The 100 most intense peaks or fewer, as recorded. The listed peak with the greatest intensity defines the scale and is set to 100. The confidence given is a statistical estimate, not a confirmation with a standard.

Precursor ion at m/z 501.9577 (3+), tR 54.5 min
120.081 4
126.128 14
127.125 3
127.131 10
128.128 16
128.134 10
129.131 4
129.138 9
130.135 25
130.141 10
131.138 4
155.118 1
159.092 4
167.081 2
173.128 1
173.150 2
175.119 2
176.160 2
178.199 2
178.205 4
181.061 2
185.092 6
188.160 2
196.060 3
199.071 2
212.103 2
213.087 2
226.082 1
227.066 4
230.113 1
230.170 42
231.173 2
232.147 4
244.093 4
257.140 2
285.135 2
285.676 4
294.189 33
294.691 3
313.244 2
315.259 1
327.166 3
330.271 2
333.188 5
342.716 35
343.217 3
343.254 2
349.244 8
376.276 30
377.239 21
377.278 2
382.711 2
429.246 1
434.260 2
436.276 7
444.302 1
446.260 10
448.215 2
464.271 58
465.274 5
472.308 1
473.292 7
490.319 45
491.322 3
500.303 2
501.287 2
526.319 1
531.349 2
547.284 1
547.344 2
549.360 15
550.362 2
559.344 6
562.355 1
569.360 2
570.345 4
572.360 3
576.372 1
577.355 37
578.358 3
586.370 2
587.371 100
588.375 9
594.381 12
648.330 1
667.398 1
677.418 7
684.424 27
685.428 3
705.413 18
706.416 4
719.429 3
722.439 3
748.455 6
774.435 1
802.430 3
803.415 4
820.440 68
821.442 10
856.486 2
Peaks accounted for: 587.371 y3 | 820.440 b5 | 464.271 b2 | 490.319 y2 | 230.170 cleaved tag | 577.355 b3 | 342.716 y4^2 | 294.189 y3^2 | 376.276 y1 | 684.424 y4 | 130.135 tag reporter | 377.239 b1 | 705.413 b4 | 128.128 tag reporter | 549.360 a3 | 126.128 tag reporter | 128.134 tag reporter | 127.131 tag reporter | 130.141 tag reporter | 446.260 b2-H2O | 821.442 b5 13C | 588.375 y3 13C | 129.138 tag reporter | 349.244 a1 | 436.276 a2 | 677.418 a4 | 473.292 y2-NH3 | 559.344 b3-H2O | 185.092 int. DP-CO | 465.274 b2 13C | 244.093 int. QD | 129.131 tag reporter | 131.138 tag reporter | 285.676 y3-NH3^2 | 570.345 y3-NH3 | 803.415 b5-NH3 | 706.416 b4 13C | 120.081 F immonium | 343.217 y4^2 13C | 127.125 tag reporter | 294.691 y3^2 13C | 685.428 y4 13C | 491.322 y2 13C | 578.358 b3 13C | 802.430 b5-H2O | 569.360 y3-H2O | 212.103 int. PN | 213.087 int. DP | 377.278 y1 13C | 550.362 a3 13C | 231.173 cleaved tag 13C | 667.398 y4-NH3 | 472.308 y2-H2O
Suggested sequence: (tmt)-FSLQDPPNK(tmt)
Confidence: almost certain, 99%
Not ruled out: none close
Intensity explained: 87%; Bonds covered: 8 of 8; Protein's organism: Mus musculus; Observed mass: 1502.851 Da; Stretches of unproven order: none

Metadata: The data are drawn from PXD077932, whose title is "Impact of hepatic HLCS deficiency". Taxon: Mus musculus. Conditions of this sample: run type: fraction series; material: liver; genotype: Hlcs floxed; time: 24 h fasted; tmt mix: eGFP-injected control and iCre-injected Hlcs liver knockout; fraction: 9. Digest: trypsin. These are HCD spectra acquired on Orbitrap Fusion Lumos.